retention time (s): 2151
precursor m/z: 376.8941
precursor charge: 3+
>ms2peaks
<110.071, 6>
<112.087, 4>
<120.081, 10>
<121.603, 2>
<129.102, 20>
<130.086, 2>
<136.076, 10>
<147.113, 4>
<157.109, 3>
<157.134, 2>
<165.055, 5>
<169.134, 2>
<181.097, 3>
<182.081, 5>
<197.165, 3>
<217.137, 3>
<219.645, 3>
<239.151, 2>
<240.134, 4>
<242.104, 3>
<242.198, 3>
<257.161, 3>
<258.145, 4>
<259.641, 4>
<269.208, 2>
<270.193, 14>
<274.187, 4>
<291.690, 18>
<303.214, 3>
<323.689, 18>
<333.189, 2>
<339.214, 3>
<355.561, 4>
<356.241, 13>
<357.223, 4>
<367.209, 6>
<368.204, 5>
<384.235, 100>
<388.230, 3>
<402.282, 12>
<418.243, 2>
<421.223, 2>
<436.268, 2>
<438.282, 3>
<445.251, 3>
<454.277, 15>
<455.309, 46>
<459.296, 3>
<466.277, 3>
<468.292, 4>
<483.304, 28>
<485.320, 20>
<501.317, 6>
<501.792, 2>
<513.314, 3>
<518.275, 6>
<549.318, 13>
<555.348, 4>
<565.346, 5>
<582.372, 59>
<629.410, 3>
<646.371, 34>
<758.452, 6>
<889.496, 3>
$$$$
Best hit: RINVPM(ox)VRK, near certain, 99%
Modifications: oxidation on M6 | Formula: C48H89N17O12S | Theoretical neutral mass: 1127.6597 Da | Intensity explained: 71% | Cleavages seen: 7 of 8 | From protein: Rho GTPase-activating protein 7 (DLC1, Q96QB1) | Precursor neutral mass: 1127.660 Da | Residues the ladder does not order: R1-I2
Fragment assignments:
m/z 147.113: y(1) +K
m/z 303.214: y(2) +R
m/z 402.282: y(3) +V
m/z 549.318: y(4) +M(ox)
m/z 646.371: y(5) +P
m/z 323.689: y(5)^2
m/z 270.193: b(2) +RI
m/z 384.235: b(3) +N
m/z 483.304: b(4) +V
m/z 129.102: y(1)-H2O
m/z 130.086: y(1)-NH3
m/z 485.320: y(4)-CH4SO
m/z 582.372: y(5)-CH4SO
m/z 291.690: y(5)-CH4SO^2
m/z 367.209: b(3)-NH3
m/z 466.277: b(4)-NH3
m/z 242.198: a(2)
m/z 356.241: a(3)
m/z 455.309: a(4)
m/z 355.561: p-CH4SO^3
m/z 112.087: imm. R-NH3

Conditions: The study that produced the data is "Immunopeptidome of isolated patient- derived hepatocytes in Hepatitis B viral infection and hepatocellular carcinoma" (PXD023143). The specimen is from Homo sapiens. Protease digestion: not performed. Spectra were acquired by HCD fragmentation; the instrument was Orbitrap Fusion Lumos.